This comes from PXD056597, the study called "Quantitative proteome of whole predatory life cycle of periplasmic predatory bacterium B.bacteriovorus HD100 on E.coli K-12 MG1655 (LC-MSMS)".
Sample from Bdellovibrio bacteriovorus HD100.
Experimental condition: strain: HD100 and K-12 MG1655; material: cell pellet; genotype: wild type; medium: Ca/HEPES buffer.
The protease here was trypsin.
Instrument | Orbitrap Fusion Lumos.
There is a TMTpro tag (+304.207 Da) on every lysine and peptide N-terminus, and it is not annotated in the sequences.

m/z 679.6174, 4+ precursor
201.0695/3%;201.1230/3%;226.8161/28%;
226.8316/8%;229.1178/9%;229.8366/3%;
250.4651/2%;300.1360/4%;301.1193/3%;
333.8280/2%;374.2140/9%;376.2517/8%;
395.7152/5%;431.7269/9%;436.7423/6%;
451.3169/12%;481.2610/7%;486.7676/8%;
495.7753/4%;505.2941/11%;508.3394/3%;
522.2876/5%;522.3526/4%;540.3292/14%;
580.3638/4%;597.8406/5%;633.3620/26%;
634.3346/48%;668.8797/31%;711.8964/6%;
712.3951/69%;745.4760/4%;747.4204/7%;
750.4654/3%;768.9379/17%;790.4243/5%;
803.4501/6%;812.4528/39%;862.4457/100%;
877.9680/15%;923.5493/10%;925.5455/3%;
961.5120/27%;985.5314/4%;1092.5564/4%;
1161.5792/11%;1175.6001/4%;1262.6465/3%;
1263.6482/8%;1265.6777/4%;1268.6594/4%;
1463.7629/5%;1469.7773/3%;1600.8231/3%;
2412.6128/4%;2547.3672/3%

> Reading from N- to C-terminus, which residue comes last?
K, lysine.

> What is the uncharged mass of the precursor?
2714.440 Da [(m/z − 1.00728) × 4].

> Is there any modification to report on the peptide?
Nope.

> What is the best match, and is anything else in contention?
AEEIDVMSLSAADRPFVEK
Certainty: secure

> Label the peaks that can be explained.
  201.12 int SL
  229.12 int ID
  376.25 b1
  451.32 y1
  505.29 b2
  540.33 y6++
  580.36 y2
  597.84 y7++
  633.36 y8++
  634.33 b3
  668.88 y9++
  712.40 y10++
  747.42 b4
  768.94 y11++
  803.45 y12-H2O++
  812.45 y12++
  862.45 b5
  877.97 y13++
  923.55 y5
  961.51 b6
  1092.56 b7
  1161.58 b8-H2O